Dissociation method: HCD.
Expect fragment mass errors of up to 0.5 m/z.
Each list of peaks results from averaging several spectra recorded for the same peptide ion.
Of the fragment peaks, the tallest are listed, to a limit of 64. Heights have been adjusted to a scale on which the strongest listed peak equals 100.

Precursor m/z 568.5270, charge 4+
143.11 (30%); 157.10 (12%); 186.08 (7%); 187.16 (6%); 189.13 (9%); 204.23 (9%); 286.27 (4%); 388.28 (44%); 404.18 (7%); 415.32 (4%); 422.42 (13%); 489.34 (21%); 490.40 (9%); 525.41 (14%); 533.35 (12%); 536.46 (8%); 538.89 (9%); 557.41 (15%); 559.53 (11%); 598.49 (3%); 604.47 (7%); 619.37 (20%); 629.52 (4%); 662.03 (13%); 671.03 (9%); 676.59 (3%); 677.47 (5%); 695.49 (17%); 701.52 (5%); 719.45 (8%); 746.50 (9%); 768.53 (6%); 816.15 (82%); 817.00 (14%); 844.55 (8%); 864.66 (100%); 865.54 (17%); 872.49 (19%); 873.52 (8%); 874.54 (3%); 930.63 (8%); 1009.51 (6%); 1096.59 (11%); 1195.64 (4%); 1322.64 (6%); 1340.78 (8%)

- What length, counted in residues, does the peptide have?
  Residues: 22.

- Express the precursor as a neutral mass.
  2270.079 Da, which is the difference m/z − 1.00728 multiplied by 4.

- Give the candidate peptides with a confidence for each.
  * IMGLEPPSGGHVSHGYYTPSGK (confidence 99%)

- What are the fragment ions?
  m/z 204.23: y2
m/z 388.28: y4
m/z 489.34: y5
m/z 872.49: y8
m/z 1009.51: y9
m/z 1096.59: y10
m/z 1195.64: y11
m/z 598.49: y11^2
m/z 695.49: y13^2
m/z 816.15: y16^2
m/z 864.66: y17^2
m/z 676.59: y20^3
m/z 415.32: b4
m/z 538.89: b11^2
m/z 873.52: y8 isotope

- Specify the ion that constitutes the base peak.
  The peak at m/z 864.66 is assigned to y17^2, which represents the last 17 residues (PPSGGHVSHGYYTPSGK), charge 2+.

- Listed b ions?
  b4 and b11.

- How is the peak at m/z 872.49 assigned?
  Peak at m/z 872.49, assigned y8: the last 8 residues (GYYTPSGK), charge 1+.